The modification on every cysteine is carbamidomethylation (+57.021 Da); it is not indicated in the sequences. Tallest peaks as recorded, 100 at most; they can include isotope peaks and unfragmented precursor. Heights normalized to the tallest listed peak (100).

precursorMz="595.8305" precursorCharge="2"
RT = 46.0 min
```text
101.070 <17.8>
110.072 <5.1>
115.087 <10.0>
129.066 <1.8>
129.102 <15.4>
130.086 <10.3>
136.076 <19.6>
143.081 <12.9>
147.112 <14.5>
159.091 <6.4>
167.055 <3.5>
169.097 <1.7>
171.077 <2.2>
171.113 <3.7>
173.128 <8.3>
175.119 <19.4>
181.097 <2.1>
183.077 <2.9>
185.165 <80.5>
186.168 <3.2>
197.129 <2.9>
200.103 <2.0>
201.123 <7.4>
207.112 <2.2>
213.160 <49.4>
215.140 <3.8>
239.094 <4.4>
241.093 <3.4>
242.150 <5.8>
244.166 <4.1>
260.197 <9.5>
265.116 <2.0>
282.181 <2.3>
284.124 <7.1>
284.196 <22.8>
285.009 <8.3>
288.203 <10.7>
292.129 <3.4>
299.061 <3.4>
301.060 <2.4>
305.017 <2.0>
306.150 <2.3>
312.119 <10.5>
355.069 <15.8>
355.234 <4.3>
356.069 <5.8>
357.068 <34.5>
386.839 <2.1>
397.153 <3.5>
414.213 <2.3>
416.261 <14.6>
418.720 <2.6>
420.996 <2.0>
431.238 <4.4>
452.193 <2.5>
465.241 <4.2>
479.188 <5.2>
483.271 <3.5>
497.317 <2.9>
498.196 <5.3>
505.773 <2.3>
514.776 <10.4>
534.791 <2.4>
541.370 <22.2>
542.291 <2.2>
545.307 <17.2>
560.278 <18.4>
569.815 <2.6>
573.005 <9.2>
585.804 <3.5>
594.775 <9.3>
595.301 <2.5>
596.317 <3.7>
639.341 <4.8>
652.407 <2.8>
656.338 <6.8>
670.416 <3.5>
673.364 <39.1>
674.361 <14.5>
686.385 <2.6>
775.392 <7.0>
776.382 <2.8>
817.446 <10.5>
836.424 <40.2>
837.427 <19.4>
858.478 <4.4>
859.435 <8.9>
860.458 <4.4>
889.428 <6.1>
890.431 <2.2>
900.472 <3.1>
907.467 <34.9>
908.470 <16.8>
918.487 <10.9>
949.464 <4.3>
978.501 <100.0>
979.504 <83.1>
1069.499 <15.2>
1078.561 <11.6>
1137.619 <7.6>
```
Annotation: 175.12 = y1 +R, 288.20 = y2 +I, 416.26 = y4 +GA, 545.31 = y5 +E, 673.36 = y6 +Q, 836.42 = y7 +Y, 418.72 = y7(2+), 907.47 = y8 +A, 978.50 = y9 +A, 213.16 = b2 +IV, 284.20 = b3 +A, 355.23 = b4 +A, 775.39 = b7 +YQE, 656.34 = y6-NH3, 185.17 = a2, 115.09 = internal AA-CO, 129.07 = internal GA, 143.08 = internal AA, 171.11 = internal VA, 242.15 = internal VAA, 292.13 = internal YQ, 101.07 = imm. Q, 136.08 = imm. Y, 186.17 = a2 isotope, 674.36 = y6 isotope, 837.43 = y7 isotope, 908.47 = y8 isotope, 979.50 = y9 isotope
Likeliest peptide: IVAAYQEGAIR
Confidence in the match: confident, 99%
Modified residues: none | Elemental formula: C53H87N15O16 | Precursor error: +0.8 ppm | Bonds covered: 8 of 10 | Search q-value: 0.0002 | Source protein: GH11924p (Dmel\CG13326, Q7JYM7) | Observed mass: 1189.646 Da

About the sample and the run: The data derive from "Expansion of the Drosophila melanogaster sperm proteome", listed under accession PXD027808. The sample material stems from Drosophila melanogaster. Protein cleavage by trypsin. The spectra were recorded on Q Exactive.